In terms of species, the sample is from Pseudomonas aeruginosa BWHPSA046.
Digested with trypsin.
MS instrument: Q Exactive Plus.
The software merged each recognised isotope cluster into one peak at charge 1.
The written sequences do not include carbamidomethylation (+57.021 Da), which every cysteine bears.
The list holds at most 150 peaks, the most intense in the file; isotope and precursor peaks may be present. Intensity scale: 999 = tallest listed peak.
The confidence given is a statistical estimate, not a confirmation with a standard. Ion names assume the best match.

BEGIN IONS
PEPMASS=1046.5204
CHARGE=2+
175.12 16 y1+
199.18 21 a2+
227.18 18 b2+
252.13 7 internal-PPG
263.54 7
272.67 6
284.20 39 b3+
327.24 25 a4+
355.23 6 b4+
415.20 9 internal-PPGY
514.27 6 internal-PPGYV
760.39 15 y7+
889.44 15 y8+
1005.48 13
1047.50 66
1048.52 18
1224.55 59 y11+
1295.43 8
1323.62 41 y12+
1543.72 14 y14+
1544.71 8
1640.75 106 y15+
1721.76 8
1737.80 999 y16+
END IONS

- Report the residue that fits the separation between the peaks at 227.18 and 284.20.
  The difference is 57.02, which corresponds to glycine (G), residue mass 57.02.

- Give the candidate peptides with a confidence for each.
  LIGAPPGYVGYDEGGQLTER
Assignment confidence: 0.99

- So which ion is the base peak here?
  The m/z 1737.80 peak is y16+, meaning the last 16 residues (PPGYVGYDEGGQLTER), charge 1+.

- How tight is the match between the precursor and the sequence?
  From the calculated m/z, 1046.5209, an error of -0.5 ppm follows.